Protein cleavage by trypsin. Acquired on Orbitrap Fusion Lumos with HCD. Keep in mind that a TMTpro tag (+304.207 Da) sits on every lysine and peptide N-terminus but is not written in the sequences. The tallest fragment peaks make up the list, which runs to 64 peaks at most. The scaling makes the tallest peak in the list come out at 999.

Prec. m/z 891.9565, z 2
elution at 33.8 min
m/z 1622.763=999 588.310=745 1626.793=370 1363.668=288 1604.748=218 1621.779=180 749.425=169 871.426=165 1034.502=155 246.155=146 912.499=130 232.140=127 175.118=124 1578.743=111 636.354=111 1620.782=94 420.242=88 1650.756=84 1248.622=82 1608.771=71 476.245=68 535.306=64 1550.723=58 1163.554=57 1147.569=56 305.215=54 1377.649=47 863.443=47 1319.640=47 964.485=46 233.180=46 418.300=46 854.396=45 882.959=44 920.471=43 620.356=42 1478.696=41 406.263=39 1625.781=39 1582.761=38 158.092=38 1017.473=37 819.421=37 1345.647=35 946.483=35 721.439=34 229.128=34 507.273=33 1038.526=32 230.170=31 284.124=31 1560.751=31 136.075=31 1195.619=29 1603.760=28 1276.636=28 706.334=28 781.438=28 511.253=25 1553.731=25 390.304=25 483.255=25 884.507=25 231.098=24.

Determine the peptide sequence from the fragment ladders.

Precursor m/z 891.9565 at 2+ works out to 1781.898 Da neutral mass.

The y ions, taken from the C-terminus, build up from water plus a proton (19.018):
y1 175.118: +156.100 = R
y2 246.155: +71.037 = A
y4 476.245: +230.090 = a gap that fits E + T, or M + V (order open)
y6 706.334: +230.089 = a gap that fits E + T, or M + V (order open)
y7 819.421: +113.087 = L/I
y8 920.471: +101.050 = T
y9 1034.502: +114.031 = N
y10 1163.554: +129.052 = E
y11 1276.636: +113.082 = L/I
y12 1363.668: +87.032 = S
From the end of the y ladder to the whole peptide (MH+): 419.24 = D with the terminal +304.21

b ladder, read from the N-terminal end, beginning with a proton (1.007):
b1 420.242: +419.235 = D with the terminal +304.21
b2 507.273: +87.031 = S
b3 620.356: +113.083 = L/I
b5 863.443: +243.087 = a gap that fits D + Q, or E + N, or G + W (order open)
b6 964.485: +101.042 = T

Reading, N- to C-terminus: DSLENTL<230.089><230.090>AR (unresolved stretches are given as masses). Leu and Ile weigh the same, so both are written L.

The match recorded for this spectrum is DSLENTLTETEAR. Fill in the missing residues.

TE weighs 230.090, for the gap of 230.089.
TE weighs 230.090, for the gap of 230.090.
Peptide mass: 1781.897 Da (calculated).

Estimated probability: 99%
Marked peaks: 175.118 = y1 +R, 246.155 = y2 +A, 476.245 = y4 +TE, 706.334 = y6 +TE, 819.421 = y7 +L, 920.471 = y8 +T, 1034.502 = y9 +N, 1163.554 = y10 +E, 1276.636 = y11 +L, 1363.668 = y12 +S, 420.242 = b1 +D, 507.273 = b2 +S, 620.356 = b3 +L, 863.443 = b5 +EN, 964.485 = b6 +T, 158.092 = y1-NH3, 229.128 = y2-NH3, 1017.473 = y9-NH3, 1345.647 = y12-H2O, 946.483 = b6-H2O, 305.215 = cleaved tag